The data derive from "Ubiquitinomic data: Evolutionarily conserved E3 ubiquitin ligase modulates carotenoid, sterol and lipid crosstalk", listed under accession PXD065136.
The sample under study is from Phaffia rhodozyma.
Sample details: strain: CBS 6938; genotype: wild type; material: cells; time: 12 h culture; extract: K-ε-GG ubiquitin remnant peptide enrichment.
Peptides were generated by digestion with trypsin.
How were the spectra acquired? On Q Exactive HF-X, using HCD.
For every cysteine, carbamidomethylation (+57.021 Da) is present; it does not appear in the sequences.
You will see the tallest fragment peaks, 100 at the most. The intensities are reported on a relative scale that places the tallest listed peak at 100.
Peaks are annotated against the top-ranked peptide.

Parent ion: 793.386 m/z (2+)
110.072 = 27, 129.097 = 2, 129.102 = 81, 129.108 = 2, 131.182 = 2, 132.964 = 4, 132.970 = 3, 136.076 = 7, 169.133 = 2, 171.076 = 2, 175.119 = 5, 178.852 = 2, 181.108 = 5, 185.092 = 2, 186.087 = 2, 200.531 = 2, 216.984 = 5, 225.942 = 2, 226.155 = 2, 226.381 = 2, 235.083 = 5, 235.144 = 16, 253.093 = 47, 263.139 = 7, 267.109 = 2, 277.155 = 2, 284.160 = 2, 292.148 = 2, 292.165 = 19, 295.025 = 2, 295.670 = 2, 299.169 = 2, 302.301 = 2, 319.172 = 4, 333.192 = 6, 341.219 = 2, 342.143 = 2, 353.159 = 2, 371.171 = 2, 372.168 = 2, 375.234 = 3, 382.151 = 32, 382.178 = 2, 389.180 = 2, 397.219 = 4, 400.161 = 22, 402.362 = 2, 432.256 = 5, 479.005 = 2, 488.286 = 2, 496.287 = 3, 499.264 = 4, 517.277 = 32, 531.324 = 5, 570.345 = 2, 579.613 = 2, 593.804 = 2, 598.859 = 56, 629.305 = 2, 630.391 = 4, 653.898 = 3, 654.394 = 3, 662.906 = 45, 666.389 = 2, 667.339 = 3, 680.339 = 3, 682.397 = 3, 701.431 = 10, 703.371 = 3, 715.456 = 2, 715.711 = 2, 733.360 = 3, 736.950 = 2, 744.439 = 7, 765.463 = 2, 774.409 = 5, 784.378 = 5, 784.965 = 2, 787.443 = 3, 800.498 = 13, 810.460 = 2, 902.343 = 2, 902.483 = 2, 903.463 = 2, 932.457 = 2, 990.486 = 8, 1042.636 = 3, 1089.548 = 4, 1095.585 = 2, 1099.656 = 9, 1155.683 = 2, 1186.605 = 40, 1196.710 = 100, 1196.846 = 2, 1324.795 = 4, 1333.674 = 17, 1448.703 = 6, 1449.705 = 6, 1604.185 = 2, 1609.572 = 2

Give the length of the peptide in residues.
Its length is 14 residues.

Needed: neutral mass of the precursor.
1584.757 Da, obtained as 2 × (m/z − 1.00728).

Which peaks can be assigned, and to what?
[(110.072, "Imm-H"), (175.119, "y1"), (235.083, "b2-H2O"), (253.093, "b2"), (284.160, "internal PVS"), (372.168, "a3"), (375.234, "y3"), (382.151, "b3-H2O"), (400.161, "b3"), (593.804, "y11++"), (667.339, "y12++"), (703.371, "y6"), (774.409, "y7"), (784.378, "parent-H2O++"), (903.463, "y8"), (990.486, "y9"), (1089.548, "y10"), (1186.605, "y11"), (1333.674, "y12"), (1448.703, "y13"), (1449.705, "y13 iso1")]

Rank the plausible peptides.
HDFPVSEAAQETVR, 99%

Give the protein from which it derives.
Phospho-2-dehydro-3-deoxyheptonate aldolase (A0A0F7SXN0), residues 27 to 40.

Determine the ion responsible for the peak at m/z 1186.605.
That peak, m/z 1186.605, is y11: the last 11 residues (PVSEAAQETVR), charge 1+.

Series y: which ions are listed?
y1, y3, y6, y7, y8, y9, y10, y11, y12 and y13.

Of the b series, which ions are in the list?
b2 and b3.